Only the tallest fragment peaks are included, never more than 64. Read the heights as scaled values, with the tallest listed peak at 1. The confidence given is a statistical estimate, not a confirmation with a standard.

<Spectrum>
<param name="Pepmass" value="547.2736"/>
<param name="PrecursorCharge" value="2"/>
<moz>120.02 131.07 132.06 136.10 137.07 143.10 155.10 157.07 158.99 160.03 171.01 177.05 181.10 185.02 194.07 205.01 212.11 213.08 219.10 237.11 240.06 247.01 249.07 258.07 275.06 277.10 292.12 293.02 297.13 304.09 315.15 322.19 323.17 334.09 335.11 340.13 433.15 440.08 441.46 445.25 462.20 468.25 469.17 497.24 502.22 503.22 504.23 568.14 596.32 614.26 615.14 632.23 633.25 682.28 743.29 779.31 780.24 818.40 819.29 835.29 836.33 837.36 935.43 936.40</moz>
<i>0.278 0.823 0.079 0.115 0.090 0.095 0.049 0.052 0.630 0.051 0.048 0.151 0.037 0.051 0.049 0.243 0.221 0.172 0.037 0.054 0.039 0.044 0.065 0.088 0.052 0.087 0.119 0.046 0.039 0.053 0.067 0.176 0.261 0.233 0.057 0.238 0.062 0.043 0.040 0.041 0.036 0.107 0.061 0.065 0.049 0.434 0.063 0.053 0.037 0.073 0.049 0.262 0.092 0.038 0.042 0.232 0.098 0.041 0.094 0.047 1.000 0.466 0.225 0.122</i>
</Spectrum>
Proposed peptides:
- SAVGFEYQGK(+8) 99%
PTMs: a heavy SILAC label on K10 | Precursor mass error: -0.4 ppm | Cleavages seen: 8 of 9 | Protein's organism: Homo sapiens | Measured neutral mass: 1092.533 Da | Residues whose order the peaks leave open: S1-A2
Peaks accounted for: 120.02 imm(F) | 131.07 a2 | 136.10 imm(Y) | 155.10 y1 | 158.99 b2 | 194.07 y2-H2O | 212.11 y2 | 240.06 b3-H2O | 258.07 b3 | 297.13 b4-H2O | 315.15 b4 | 322.19 y3-H2O | 323.17 y3-NH3 | 340.13 y3 | 462.20 b5 | 468.25 y8++ | 503.22 y4 | 504.23 y4 isotope | 614.26 y5-H2O | 632.23 y5 | 633.25 y5 isotope | 779.31 y6 | 780.24 y6 isotope | 818.40 y7-H2O | 819.29 y7-NH3 | 836.33 y7 | 837.36 y7 isotope | 935.43 y8 | 936.40 y8 isotope

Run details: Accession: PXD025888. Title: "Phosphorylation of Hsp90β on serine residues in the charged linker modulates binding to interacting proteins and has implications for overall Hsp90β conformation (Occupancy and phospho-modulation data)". The sample derives from Homo sapiens. MS instrument: Orbitrap Fusion. Fragment m/z values are accurate only to about 0.5.